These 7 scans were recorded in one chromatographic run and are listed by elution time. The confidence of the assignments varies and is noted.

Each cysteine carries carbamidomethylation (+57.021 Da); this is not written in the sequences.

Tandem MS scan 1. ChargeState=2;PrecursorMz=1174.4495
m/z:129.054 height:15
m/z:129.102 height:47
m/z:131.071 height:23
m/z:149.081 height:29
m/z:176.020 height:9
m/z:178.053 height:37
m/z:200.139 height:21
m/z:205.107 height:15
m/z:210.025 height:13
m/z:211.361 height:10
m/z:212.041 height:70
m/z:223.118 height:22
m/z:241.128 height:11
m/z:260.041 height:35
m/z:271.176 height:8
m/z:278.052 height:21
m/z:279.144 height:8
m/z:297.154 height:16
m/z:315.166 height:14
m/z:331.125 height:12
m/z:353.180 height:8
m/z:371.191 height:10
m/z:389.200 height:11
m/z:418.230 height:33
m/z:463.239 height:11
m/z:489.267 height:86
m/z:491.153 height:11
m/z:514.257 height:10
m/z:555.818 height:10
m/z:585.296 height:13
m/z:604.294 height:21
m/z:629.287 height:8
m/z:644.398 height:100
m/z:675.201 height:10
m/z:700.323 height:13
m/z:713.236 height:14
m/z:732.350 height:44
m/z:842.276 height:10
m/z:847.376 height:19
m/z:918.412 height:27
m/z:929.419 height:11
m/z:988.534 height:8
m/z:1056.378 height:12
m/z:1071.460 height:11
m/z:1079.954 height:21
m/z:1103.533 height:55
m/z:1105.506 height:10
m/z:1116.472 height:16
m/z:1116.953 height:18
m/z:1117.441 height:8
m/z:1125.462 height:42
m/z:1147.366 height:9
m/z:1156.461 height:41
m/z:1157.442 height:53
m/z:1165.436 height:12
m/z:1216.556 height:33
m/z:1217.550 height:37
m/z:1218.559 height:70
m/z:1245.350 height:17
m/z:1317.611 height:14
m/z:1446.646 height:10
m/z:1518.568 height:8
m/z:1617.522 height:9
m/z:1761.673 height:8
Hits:
1. GTGDCS[Phospho]DEEVDGKADGADAKAAE (prob. 95%)
Theoretical neutral mass: 2346.8795 Da | Explained intensity: 38% | Observed mass: 2346.884 Da | Residues the ladder does not order: G1-D4, S6-E8, G12-K13, G16-A17, K20-E23
Peak assignments:
m/z 271.176: int. AKA
m/z 315.166: int. KAD
m/z 331.125: b4
m/z 418.230: y4
m/z 489.267: y5
m/z 491.153: b5
m/z 604.294: y6
m/z 675.201: b7-H3PO4
m/z 732.350: y8
m/z 847.376: y9
m/z 918.412: y10
m/z 1056.378: b21-H2O 2+
m/z 1103.533: y12
m/z 1125.462: prec-H3PO4 2+
m/z 1147.366: b11-H3PO4
m/z 1165.436: prec-H2O 2+
m/z 1218.559: y13
m/z 1245.350: b11
m/z 1317.611: y14
m/z 1446.646: y15
m/z 1518.568: b15-H3PO4
m/z 1761.673: b18-H3PO4

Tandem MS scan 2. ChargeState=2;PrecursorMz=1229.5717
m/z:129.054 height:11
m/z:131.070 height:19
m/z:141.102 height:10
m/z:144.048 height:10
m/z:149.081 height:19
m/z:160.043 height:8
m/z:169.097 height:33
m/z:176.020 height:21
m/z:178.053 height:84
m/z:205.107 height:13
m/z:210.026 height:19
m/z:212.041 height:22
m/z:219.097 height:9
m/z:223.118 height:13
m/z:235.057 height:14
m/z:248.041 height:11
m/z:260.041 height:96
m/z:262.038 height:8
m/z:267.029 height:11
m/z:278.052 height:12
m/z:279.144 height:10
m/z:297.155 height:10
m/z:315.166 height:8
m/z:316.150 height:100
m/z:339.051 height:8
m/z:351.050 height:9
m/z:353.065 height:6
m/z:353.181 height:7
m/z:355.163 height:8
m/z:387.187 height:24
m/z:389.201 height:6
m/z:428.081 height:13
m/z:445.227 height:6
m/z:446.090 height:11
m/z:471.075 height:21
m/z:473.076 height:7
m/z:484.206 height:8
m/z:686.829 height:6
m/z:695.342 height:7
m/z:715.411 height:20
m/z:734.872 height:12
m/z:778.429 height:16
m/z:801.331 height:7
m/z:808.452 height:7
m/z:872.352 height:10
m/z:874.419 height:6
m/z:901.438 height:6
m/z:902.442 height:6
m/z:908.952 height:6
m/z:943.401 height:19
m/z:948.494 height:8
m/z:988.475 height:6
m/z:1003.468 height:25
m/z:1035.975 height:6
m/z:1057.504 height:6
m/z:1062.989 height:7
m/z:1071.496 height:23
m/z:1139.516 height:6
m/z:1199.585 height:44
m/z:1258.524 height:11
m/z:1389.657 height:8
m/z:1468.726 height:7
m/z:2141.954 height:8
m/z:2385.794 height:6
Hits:
1. SKEGKEAGSEPVPEQESTEAAPAE selected as M+1 (prob. 90%)
Theoretical neutral mass: 2456.1191 Da | Explained intensity: 30% | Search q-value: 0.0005 | Observed mass: 2457.129 Da (M+1 peak) | Residues the ladder does not order: S1-S9, P11-V12, P13-A20, A23-E24
Peak assignments:
m/z 219.097: y2
m/z 297.155: int. KEG-H2O
m/z 315.166: int. KEG
m/z 316.150: y3
m/z 355.163: int. PEQ
m/z 387.187: y4
m/z 484.206: int. PEQE
m/z 874.419: b9
m/z 1003.468: b10
m/z 1035.975: b20 2+
m/z 1062.989: b21-NH3 2+
m/z 1071.496: b21 2+
m/z 1199.585: b12
m/z 1258.524: y12
m/z 2141.954: b21

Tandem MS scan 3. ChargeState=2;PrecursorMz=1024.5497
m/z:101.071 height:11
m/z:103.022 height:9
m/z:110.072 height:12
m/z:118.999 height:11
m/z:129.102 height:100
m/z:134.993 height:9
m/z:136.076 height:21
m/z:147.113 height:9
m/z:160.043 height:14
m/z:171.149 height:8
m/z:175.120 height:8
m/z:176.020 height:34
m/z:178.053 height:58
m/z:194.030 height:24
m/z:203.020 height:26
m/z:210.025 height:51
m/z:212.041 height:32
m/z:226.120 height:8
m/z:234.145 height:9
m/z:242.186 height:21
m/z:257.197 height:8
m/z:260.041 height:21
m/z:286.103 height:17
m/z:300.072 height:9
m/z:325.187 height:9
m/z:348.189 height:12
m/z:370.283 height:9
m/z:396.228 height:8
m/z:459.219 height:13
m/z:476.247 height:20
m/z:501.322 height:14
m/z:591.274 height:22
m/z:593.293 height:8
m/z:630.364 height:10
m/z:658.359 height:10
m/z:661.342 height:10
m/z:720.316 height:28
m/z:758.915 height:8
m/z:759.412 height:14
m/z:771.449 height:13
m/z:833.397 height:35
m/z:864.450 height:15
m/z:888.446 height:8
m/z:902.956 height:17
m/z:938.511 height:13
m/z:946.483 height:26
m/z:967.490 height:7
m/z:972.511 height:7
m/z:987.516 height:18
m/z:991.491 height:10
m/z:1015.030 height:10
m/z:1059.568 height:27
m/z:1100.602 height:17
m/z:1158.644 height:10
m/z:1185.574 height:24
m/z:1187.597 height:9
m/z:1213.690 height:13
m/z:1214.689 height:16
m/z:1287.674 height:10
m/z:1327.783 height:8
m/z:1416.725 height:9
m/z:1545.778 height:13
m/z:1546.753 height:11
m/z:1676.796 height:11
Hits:
1. IKKMEEEVLLLEDQNSK selected as M+2 (prob. 99%)
Theoretical neutral mass: 2045.0715 Da | Explained intensity: 49% | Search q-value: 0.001 | Observed mass: 2047.085 Da (M+2 peak) | Residues the ladder does not order: I1-K2
Peak assignments:
m/z 101.071: imm. Q
m/z 129.102: y1-H2O
m/z 147.113: y1
m/z 234.145: y2
m/z 242.186: b2
m/z 348.189: y3
m/z 370.283: b3
m/z 459.219: y4-NH3
m/z 476.247: y4
m/z 501.322: b4
m/z 591.274: y5
m/z 630.364: b5
m/z 720.316: y6
m/z 759.412: b6
m/z 833.397: y7
m/z 888.446: b7
m/z 902.956: y15 2+
m/z 946.483: y8
m/z 987.516: b8
m/z 1015.030: prec-NH3 2+
m/z 1059.568: y9
m/z 1100.602: b9
m/z 1158.644: y10
m/z 1213.690: b10
m/z 1214.689: b10 isotope
m/z 1287.674: y11
m/z 1416.725: y12
m/z 1545.778: y13
m/z 1676.796: y14

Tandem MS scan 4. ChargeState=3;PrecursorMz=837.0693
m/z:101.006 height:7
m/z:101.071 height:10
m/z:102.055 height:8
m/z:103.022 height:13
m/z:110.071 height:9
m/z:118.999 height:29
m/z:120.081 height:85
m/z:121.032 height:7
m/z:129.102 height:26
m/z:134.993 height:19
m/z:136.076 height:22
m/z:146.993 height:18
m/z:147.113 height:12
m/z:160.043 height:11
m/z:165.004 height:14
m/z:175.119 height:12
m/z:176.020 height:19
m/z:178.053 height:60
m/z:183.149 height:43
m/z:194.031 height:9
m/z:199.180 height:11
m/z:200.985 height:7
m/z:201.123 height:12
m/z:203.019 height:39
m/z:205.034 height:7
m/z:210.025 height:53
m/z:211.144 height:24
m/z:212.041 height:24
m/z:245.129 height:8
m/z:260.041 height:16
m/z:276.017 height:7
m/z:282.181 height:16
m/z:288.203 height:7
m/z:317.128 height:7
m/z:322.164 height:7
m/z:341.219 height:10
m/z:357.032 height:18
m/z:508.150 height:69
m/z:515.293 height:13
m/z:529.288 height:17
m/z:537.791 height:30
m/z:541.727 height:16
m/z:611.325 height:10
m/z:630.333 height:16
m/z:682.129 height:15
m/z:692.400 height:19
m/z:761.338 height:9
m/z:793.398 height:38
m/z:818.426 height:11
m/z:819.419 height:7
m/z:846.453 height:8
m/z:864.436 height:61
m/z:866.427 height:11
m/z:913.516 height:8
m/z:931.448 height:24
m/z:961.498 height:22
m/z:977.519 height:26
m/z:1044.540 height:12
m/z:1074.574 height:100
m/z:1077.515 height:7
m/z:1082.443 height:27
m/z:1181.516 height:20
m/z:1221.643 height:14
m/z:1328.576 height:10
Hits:
1. N[Deamidated]KSAPSLEYCAELLGLDQDDLR selected as M+1 (prob. 50%)
Observed mass: 2508.186 Da (M+1 peak)
Peak assignments:
m/z 101.071: imm. Q
m/z 102.055: imm. E
m/z 136.076: imm. Y
m/z 175.119: y1
m/z 288.203: y2
m/z 761.338: y6
m/z 931.448: y8
m/z 1044.540: y9

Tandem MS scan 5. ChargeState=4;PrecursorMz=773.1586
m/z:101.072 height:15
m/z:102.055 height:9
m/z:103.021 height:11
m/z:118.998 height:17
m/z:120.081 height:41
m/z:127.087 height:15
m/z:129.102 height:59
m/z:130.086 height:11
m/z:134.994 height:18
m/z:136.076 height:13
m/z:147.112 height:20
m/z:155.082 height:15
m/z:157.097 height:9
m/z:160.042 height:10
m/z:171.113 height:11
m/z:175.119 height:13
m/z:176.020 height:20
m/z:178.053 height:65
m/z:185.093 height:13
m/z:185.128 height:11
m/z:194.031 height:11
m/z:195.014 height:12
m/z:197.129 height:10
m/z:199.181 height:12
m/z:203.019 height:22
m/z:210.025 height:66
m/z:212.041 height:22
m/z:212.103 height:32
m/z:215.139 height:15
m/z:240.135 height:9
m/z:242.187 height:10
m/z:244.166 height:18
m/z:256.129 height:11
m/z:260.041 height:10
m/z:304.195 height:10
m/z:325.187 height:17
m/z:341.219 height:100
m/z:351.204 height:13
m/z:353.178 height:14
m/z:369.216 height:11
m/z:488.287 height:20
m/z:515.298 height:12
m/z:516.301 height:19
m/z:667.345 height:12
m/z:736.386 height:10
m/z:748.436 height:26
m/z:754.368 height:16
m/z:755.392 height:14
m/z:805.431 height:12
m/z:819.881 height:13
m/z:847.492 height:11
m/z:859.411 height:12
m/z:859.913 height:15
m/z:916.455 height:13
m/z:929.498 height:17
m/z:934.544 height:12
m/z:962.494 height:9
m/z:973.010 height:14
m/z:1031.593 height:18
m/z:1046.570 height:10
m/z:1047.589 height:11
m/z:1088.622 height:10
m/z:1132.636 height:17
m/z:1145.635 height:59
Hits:
1. PTIKPCPPCKCPAPNLLGGPSVFIFPPK (prob. 90%)
Theoretical neutral mass: 3088.6064 Da | Explained intensity: 44% | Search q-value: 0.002 | Observed mass: 3088.605 Da | Residues the ladder does not order: P1-A13, P14-N15, S21-V22, F23-I24
Peak assignments:
m/z 120.081: imm. F
m/z 129.102: y1-H2O
m/z 130.086: y1-NH3
m/z 147.112: y1
m/z 171.113: y3 2+
m/z 212.103: int. GGP
m/z 244.166: y2
m/z 325.187: int. PNL
m/z 341.219: y3
m/z 488.287: y4
m/z 516.301: y9 2+
m/z 748.436: y6
m/z 754.368: b13 2+
m/z 859.913: b15 2+
m/z 916.455: b16 2+
m/z 934.544: y8
m/z 973.010: b17 2+
m/z 1031.593: y9
m/z 1088.622: y10
m/z 1145.635: y11

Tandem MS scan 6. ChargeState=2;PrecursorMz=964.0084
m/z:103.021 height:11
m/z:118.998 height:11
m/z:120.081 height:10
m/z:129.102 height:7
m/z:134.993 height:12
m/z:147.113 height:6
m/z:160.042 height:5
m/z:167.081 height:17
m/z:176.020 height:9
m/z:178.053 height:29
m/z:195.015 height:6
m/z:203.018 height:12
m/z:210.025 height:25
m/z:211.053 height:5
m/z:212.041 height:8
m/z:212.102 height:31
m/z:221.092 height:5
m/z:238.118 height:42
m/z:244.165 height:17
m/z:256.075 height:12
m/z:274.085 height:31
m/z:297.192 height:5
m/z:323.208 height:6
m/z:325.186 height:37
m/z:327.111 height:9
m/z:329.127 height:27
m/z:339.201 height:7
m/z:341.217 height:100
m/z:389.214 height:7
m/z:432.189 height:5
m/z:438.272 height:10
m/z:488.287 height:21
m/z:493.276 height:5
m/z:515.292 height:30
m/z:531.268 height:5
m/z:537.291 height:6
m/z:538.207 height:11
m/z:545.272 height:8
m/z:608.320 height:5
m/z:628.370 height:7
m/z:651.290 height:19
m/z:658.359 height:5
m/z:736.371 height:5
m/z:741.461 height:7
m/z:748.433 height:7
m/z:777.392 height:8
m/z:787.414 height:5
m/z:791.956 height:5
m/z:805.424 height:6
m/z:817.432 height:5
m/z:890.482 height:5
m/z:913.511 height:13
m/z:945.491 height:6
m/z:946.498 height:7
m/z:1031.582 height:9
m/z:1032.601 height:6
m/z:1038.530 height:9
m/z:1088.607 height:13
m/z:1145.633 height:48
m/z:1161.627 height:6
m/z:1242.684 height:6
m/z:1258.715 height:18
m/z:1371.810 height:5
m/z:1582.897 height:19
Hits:
1. CP[Oxidation]APNLLGGPSVFIFPPK (prob. 75%)
Observed mass: 1926.002 Da
Peak assignments:
m/z 120.081: imm. F
m/z 129.102: y1-H2O
m/z 147.113: y1
m/z 212.102: int. PN
m/z 244.165: y2
m/z 256.075: b2-H2O
m/z 274.085: b2
m/z 323.208: y3-H2O
m/z 325.186: int. PNL
m/z 327.111: b3-H2O
m/z 341.217: y3
m/z 438.272: int. PNLL
m/z 488.287: y4
m/z 538.207: b5-H2O
m/z 651.290: b6-H2O
m/z 748.433: y6
m/z 791.956: y15 2+
m/z 1031.582: y9
m/z 1088.607: y10
m/z 1145.633: y11
m/z 1258.715: y12
m/z 1371.810: y13
m/z 1582.897: y15

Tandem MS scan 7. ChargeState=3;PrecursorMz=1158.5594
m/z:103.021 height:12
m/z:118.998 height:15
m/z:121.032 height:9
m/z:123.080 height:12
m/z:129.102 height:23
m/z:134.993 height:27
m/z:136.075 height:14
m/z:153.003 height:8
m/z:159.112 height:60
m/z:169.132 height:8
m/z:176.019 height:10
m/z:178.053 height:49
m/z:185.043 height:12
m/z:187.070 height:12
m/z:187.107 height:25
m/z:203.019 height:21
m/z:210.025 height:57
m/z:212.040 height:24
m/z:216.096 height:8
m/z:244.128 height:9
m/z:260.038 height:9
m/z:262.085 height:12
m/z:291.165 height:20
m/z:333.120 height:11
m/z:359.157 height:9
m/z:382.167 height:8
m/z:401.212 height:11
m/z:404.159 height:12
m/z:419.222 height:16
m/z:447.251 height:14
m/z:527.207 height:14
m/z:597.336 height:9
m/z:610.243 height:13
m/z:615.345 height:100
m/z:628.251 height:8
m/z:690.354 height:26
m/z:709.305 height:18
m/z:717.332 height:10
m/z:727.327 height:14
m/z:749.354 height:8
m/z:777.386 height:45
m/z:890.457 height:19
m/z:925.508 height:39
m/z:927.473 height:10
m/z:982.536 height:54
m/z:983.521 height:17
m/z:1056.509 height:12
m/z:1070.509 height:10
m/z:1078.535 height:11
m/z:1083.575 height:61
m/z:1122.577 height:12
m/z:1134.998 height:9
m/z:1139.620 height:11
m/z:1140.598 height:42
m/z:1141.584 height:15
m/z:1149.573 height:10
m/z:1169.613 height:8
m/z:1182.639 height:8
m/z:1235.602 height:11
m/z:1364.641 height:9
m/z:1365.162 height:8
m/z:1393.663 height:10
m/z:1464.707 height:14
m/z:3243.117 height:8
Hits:
1. SVGDGETVEFDVVEGEKGAEAAN[Deamidated]VTGPGGVPVQGSK (prob. 70%)
Observed mass: 3472.656 Da
Peak assignments:
m/z 129.102: y1-H2O
m/z 159.112: a2
m/z 187.107: b2
m/z 244.128: b3
m/z 291.165: y3
m/z 359.157: b4
m/z 401.212: y4-H2O
m/z 419.222: y4
m/z 527.207: b6-H2O
m/z 597.336: y6-H2O
m/z 615.345: y6
m/z 628.251: b7-H2O
m/z 727.327: b8-H2O
m/z 925.508: y10
m/z 982.536: y11
m/z 1070.509: y23 2+
m/z 1083.575: y12
m/z 1182.639: y13
m/z 1365.162: y28 2+

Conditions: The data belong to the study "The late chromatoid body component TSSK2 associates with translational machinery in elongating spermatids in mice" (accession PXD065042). The sample is from Mus musculus. The study asks what the late chromatoid body does in elongating mouse spermatids, by identifying proteins that interact with its marker kinase TSSK2. TSSK2 complexes were immunoprecipitated from adult mouse testis lysate in two replicates and compared with a control mouse IgG immunoprecipitation by LC-MS/MS. Sample conditions: strain: C57BL/6; material: testis lysate; treatment: anti-TSSK2 immunoprecipitation; extract: co-immunoprecipitation on Protein G beads. enzyme=trypsin. Data were collected with HCD fragmentation on Q Exactive HF.